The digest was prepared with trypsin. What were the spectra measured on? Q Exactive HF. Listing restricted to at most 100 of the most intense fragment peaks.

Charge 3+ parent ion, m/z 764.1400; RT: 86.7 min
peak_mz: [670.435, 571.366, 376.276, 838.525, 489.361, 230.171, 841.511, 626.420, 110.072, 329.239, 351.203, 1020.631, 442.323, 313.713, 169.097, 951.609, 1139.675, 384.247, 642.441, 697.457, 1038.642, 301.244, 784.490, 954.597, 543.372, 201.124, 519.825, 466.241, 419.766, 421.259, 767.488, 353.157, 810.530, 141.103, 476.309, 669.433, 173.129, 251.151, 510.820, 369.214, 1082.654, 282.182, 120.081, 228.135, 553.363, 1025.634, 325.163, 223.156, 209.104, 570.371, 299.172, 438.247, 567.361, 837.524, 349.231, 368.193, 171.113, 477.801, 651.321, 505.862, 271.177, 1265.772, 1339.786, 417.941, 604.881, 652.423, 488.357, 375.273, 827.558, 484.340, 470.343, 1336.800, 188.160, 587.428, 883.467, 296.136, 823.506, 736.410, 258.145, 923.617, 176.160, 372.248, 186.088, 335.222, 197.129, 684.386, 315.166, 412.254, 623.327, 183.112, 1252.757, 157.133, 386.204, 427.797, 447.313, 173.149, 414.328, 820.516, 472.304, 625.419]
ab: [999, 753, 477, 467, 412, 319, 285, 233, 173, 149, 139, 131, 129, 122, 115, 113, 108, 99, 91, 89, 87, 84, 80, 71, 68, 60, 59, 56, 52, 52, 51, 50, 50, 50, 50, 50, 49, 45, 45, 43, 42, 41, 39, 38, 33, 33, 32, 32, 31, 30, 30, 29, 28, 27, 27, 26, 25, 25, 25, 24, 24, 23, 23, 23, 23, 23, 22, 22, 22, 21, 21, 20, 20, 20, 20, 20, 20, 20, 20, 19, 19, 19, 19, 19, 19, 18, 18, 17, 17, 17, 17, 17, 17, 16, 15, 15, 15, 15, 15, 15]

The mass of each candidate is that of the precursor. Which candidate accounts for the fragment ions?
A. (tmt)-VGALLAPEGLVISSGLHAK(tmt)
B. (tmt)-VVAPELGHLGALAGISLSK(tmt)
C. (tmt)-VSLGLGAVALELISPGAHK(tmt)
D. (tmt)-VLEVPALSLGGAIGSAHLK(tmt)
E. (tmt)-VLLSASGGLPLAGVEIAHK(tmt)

Choice D, (tmt)-VLEVPALSLGGAIGSAHLK(tmt). b and y ions matched to peaks: 8 for A, 3 for B, 2 for C, 26 for D and 6 for E.

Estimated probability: 0.99
Identified fragments: {"imm H": 110.072, "int(PA-CO)": 141.103, "int(PA)": 169.097, "int(LG)": 171.113, "int(LS-CO)": 173.129, "int(LS-H2O)": 183.112, "int(GGA)": 186.088, "int(VP)": 197.129, "int(LS)": 201.124, "int(AH)": 209.104, "int(HL-CO)": 223.156, "int(LGG)": 228.135, "tag ion": 230.171, "int(HL)": 251.151, "int(SLG)": 258.145, "int(PAL)": 282.182, "int(SAH)": 296.136, "int(LGGA)": 299.172, "a1": 301.244, "y3++": 313.713, "int(SLGG)": 315.166, "b1": 329.239, "y4++": 349.231, "int(GSAH)": 353.157, "int(PALS)": 369.214, "y1": 376.276, "y6-H2O++": 412.254, "a2": 414.328, "y6++": 421.259, "b2": 442.323, "y7++": 477.801, "y2": 489.361, "a3": 543.372, "b3": 571.366, "y3": 626.420, "a4": 642.441, "b4-H2O": 652.423, "b4": 670.435, "y4": 697.457, "b5": 767.488, "y5": 784.490, "a6": 810.530, "b6-H2O": 820.516, "y6-H2O": 823.506, "b6": 838.525, "y6": 841.511, "a7": 923.617, "b7": 951.609, "y7": 954.597, "b8-H2O": 1020.631, "y8": 1025.634, "b8": 1038.642, "y9": 1082.654, "y10": 1139.675, "y11": 1252.757, "b11": 1265.772, "b12": 1336.800, "y12": 1339.786}